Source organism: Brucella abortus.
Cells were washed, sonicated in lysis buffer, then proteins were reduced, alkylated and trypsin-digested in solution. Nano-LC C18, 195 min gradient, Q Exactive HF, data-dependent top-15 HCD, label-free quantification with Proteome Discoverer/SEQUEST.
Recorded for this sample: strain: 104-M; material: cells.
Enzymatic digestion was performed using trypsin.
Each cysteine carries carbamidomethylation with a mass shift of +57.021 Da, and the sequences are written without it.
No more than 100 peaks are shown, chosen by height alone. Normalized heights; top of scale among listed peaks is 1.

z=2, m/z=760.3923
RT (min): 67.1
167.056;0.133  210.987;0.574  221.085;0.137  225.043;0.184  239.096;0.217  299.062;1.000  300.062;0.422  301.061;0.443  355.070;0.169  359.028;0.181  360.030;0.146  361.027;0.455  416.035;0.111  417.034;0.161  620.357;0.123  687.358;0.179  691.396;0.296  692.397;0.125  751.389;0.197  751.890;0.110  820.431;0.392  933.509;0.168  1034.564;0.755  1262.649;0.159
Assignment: QEDITLEAFLANR, 0.99
Elemental formula: C66H106N18O23 | Calculated monoisotopic mass: 1518.7678 Da | Matched intensity: 37% | Source protein: Saccharopine dehydrogenase family protein (BruAb2_0593, Q578C8) | Taxon: Brucella abortus | Residues the ladder does not order: Q1-E2, D3-I4, F9-R13
Peak annotations:
mz,ion
620.357,y5
691.396,y6
820.431,y7
933.509,y8
1034.564,y9
1262.649,y11
687.358,y12-H2O++
751.389,precursor-H2O++
692.397,y6 M+1
751.890,precursor-H2O++ M+1